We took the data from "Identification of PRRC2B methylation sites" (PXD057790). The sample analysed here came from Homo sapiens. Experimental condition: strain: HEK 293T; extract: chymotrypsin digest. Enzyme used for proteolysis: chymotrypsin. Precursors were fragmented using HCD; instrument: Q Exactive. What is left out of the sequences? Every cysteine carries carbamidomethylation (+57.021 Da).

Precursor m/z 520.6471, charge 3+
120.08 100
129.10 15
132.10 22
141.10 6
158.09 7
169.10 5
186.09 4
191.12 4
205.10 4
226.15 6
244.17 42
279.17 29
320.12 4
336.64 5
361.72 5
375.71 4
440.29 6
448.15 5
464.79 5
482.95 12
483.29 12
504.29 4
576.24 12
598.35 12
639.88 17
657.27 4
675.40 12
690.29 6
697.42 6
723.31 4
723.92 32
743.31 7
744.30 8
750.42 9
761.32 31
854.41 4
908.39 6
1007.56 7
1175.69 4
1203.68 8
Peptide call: IPAPRGTGIVSAPVPK
P(correct): 99%
Modifications: none
Calculated mass: 1558.9195 Da
Error: -0.0 ppm
Intensity explained: 37%
Backbone bonds with an ion: 8 of 15
Protein: Small ribosomal subunit protein uS5 (RPS2, P15880)
Protein's organism: Homo sapiens
Residues the ladder does not order: P4-G8, S11-A12, P13-V14, P15-K16
Fragment ions: 129.10 = y1-H2O | 226.15 = y2-H2O | 244.17 = y2 | 375.71 = b8++ | 440.29 = y4 | 482.95 = y15+++ | 483.29 = y15+++ isotope | 598.35 = y6 | 639.88 = y13++ | 675.40 = y14++ | 697.42 = y7 | 723.92 = y15++ | 750.42 = b8